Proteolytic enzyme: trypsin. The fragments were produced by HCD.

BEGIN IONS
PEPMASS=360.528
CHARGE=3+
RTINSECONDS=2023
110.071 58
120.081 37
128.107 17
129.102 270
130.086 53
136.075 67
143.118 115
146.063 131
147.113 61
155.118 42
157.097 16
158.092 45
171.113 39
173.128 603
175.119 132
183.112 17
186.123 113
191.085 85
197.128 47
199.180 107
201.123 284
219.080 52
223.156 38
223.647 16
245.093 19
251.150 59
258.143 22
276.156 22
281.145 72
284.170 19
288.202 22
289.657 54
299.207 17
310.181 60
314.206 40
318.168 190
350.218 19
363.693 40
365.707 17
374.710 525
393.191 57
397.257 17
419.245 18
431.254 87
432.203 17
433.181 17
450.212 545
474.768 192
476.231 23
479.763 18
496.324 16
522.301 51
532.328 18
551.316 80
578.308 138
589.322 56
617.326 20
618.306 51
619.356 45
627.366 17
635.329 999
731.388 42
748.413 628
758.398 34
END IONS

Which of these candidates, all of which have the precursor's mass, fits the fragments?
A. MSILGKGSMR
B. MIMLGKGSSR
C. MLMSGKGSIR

A, MSILGKGSMR.

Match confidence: 99%
Fragment matches: {"internal LG-28": 143.12, "y1-17": 158.09, "internal LG": 171.11, "internal SI-28": 173.13, "y1": 175.12, "internal SI-18": 183.11, "internal GK": 186.12, "a2": 191.09, "internal SI": 201.12, "b2": 219.08, "y5-17^2": 281.15, "y5^2": 289.66, "internal LGK": 299.21, "internal SIL": 314.21, "y6^2": 318.17, "y7-18^2": 365.71, "y7^2": 374.71, "y3": 393.19, "y8^2": 431.25, "y4-18": 432.20, "y4-17": 433.18, "y4": 450.21, "y9^2": 474.77, "y5": 578.31, "y6-17": 618.31, "y6": 635.33, "y7-17": 731.39, "y7": 748.41}